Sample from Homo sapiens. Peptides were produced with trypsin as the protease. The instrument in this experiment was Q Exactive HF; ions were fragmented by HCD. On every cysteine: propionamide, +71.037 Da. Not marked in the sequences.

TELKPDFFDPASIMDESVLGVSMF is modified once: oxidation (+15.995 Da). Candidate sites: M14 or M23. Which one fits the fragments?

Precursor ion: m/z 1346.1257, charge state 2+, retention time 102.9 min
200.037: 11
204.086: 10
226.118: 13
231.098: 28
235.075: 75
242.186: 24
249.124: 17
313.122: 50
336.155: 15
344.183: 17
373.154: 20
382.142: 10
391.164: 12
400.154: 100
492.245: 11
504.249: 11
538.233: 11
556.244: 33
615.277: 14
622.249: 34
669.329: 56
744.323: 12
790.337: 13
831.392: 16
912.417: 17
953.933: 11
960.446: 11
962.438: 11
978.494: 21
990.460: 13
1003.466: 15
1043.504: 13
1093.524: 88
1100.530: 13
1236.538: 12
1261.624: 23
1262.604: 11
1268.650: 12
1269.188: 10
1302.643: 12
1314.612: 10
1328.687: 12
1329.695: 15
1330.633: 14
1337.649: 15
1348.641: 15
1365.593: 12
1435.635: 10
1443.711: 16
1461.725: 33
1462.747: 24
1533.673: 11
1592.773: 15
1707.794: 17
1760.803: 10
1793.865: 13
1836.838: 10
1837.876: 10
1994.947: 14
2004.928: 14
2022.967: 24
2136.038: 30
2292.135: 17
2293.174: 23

The location is M23: TELKPDFFDPASIMDESVLGVSM[Oxidation]F. Putting the modification on M23 matches y2 at 313.122, y3 at 400.154 and y6 at 669.329; putting it on M14 does not.

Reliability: probable
Annotation: {"313.122": "y2 +M[Oxidation]F", "400.154": "y3 +S", "556.244": "y5 +GV", "669.329": "y6 +L", "231.098": "b2 +TE", "344.183": "b3 +L", "978.494": "b8", "1093.524": "b9 +D", "1348.641": "b12 +PAS", "1461.725": "b13 +I", "1592.773": "b14 +M", "1707.794": "b15 +D", "1836.838": "b16 +E", "962.438": "b17^2 +S", "2136.038": "b19 +VL", "249.124": "y2-64", "336.155": "y3-64", "382.142": "y3-18", "492.245": "y5-64", "538.233": "y5-18", "1330.633": "b12-18", "1443.711": "b13-18", "953.933": "b17-17^2", "2004.928": "b18-18", "1003.466": "b18-17^2", "235.075": "int(SM[Oxidation])", "242.186": "int(LK)", "391.164": "int(GVSM[Oxidation])", "615.277": "int(PASIMD)", "622.249": "int(PDFFD)"}